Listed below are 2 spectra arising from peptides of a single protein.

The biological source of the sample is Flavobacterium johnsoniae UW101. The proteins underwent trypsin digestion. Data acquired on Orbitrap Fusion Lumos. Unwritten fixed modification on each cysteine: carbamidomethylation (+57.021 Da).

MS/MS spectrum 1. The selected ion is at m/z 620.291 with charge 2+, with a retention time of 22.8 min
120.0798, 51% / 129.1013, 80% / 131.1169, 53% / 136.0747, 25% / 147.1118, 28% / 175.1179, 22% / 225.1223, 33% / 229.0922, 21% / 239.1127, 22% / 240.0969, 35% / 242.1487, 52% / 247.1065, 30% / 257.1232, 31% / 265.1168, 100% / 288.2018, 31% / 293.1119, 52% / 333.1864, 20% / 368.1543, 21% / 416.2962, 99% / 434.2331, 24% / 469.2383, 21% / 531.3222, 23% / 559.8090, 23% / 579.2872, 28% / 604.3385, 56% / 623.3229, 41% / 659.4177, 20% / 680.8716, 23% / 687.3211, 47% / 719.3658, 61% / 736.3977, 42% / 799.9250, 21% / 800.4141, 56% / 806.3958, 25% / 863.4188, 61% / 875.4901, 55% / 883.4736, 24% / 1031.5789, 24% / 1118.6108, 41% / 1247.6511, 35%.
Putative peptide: EYFLHQQM[Oxidation]K (prob. 99%)
Assigned peaks: 147.1118 is y1 | 687.3211 is y5 | 800.4141 is y6 | 293.1119 is b2 | 129.1013 is y1-H2O | 623.3229 is y5-CH4SO | 883.4736 is y7-CH4SO | 265.1168 is a2 | 120.0798 is immonium F | 136.0747 is immonium Y

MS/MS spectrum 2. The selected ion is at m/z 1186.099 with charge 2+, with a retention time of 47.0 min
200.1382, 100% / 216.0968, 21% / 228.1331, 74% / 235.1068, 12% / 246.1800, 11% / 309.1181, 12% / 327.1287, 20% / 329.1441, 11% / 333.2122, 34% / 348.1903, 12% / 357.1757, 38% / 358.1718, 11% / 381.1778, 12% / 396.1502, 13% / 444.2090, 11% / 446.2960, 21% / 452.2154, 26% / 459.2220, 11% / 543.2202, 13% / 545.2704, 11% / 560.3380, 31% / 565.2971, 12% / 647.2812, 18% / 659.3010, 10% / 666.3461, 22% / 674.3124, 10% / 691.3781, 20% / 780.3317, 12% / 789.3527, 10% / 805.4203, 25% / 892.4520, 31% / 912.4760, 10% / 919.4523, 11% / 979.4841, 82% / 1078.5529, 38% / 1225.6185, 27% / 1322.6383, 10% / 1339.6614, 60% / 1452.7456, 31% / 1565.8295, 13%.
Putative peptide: NIESQSFLINFVSSNMNLSVK (prob. 99%)
Assigned peaks: 246.1800 is y2 | 333.2122 is y3 | 446.2960 is y4 | 560.3380 is y5 | 691.3781 is y6 | 805.4203 is y7 | 892.4520 is y8 | 979.4841 is y9 | 1078.5529 is y10 | 1225.6185 is y11 | 1339.6614 is y12 | 1452.7456 is y13 | 1565.8295 is y14 | 228.1331 is b2 | 357.1757 is b3 | 444.2090 is b4 | 659.3010 is b6 | 919.4523 is b8 | 1322.6383 is y12-NH3 | 200.1382 is a2 | 216.0968 is internal SQ | 235.1068 is internal SF | 348.1903 is internal SFL

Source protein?
Lon protease (lon, A5FG89).

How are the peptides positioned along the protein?
NIESQSFLINFVSSNMNLSVK (193-213), EYFLHQQMK (262-270).

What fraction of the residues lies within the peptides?
4% coverage, from 30 of 817 residues.